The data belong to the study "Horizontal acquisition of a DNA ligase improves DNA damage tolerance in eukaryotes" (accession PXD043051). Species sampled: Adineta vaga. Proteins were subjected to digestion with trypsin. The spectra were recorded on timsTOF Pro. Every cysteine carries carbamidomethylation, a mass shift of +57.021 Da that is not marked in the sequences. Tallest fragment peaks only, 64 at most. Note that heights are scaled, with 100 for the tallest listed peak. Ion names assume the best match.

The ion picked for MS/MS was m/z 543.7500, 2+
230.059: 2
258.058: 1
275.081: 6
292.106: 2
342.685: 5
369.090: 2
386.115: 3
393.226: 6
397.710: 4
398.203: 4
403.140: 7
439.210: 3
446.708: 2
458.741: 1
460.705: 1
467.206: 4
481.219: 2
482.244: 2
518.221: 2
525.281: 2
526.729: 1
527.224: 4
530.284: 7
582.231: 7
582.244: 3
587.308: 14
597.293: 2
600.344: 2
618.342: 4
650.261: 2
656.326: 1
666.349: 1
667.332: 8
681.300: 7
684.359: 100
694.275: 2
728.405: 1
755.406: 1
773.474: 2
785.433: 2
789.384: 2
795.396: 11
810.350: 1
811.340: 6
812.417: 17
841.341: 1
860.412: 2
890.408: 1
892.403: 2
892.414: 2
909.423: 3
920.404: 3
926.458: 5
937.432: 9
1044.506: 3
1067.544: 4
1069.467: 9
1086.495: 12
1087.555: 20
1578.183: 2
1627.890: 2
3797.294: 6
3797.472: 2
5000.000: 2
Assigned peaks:
y3 +FAR: 393.226
y4 +H: 530.284
y5 +G: 587.308
y6 +P: 684.359
y6^2: 342.685
y7 +Q: 812.417
y8 +N: 926.458
b2 +CN: 275.081
b3 +Q: 403.140
b6 +PGH: 694.275
b7 +F: 841.341
y6-NH3: 667.332
y7-NH3: 795.396
y7-NH3^2: 398.203
b2-NH3: 258.058
b3-NH3: 386.115
precursor: 1086.495
int PGHF: 439.210
Interpretation: CNQPGHFAR (99%)
Modified residues: only the fixed ones
Formula: C45H67N17O13S
Precursor error: +2.7 ppm
Explained intensity: 59%
Backbone bonds with an ion: 7 of 8
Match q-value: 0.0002
Measured neutral mass: 1085.485 Da